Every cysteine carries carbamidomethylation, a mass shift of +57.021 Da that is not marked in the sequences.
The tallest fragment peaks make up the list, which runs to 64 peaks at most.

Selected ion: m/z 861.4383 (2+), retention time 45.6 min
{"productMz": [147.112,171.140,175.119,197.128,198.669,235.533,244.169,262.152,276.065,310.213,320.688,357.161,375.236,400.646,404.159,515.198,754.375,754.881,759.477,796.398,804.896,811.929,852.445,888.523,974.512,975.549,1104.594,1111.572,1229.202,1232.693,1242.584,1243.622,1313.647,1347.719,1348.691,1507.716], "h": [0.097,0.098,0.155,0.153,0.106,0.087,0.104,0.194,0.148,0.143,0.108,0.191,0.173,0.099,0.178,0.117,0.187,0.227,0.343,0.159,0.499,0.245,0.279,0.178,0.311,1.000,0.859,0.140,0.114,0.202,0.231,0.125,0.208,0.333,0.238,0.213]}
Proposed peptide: ITCDKESEGTLLLSR
ID confidence: 99%
Other candidates: nothing close
Modifications: only the fixed ones; Chemical formula: C71H124N20O27S; Monoisotopic mass: 1720.8666 Da; Mass error: -2.6 ppm; Explained intensity: 66%; Bonds covered: 11 of 14; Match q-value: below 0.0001; Species: Homo sapiens; Neutral mass: 1720.862 Da; Order taken from the database: G9-L12
Labelled peaks:
975.549	y9
1104.594	y10
804.896	y14^2+
759.477	y7
1347.719	y12
852.445	p-H2O^2+
754.881	y13^2+ M+1
1232.693	y11
262.152	y2
357.161	b3-H2O
754.375	y13^2+
404.159	int. CDK
888.523	y8
375.236	y3
796.398	y14-NH3^2+
175.119	y1
197.128	b2-H2O
276.065	int. CD

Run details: Species sampled: Homo sapiens. Recorded for this sample: material: retinal pigment epithelium, organelle-enriched fraction; clinical group: early AMD (Minnesota Grading System stage 2). The peptides come from proteins digested with trypsin. Spectra were acquired on Orbitrap Fusion Lumos.